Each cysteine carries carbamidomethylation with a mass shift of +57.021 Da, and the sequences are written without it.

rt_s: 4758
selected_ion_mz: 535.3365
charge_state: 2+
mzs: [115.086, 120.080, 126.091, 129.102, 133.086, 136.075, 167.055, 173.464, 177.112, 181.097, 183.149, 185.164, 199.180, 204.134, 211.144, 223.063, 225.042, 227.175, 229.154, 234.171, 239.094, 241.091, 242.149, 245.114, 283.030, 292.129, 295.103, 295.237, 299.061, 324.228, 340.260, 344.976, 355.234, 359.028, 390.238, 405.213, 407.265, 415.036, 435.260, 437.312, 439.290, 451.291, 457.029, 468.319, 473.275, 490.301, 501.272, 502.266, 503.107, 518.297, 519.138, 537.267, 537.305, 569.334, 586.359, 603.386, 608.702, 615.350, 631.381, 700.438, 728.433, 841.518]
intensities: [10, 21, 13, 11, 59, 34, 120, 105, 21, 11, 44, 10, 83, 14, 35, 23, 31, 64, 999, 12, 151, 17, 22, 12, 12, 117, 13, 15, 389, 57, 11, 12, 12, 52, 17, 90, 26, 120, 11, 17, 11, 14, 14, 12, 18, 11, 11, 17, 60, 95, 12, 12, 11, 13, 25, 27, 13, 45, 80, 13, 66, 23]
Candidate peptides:
- LIYQLPIPL, low
- LIYQLPLPL, low
Measured neutral mass: 1068.658 Da
Assignments (best match):
229.154	y_2
292.129	int. YQ
518.297	b_4
405.213	int. IYQ
199.180	a_2
631.381	b_5
728.433	b_6
227.175	b_2
324.228	y_3-18
211.144	y_2-18
136.075	imm Y
603.386	a_5
841.518	b_7
242.149	int. QL
390.238	b_3
502.266	int. YQLP
700.438	a_6
490.301	a_4
439.290	y_4
501.272	b_4-17

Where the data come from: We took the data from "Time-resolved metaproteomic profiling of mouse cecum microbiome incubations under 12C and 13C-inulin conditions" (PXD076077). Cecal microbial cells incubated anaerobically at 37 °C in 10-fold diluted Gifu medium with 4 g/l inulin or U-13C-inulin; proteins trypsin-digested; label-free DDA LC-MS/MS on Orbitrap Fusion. For digestion, trypsin was used. Note that the data were acquired on Orbitrap Fusion with HCD fragmentation.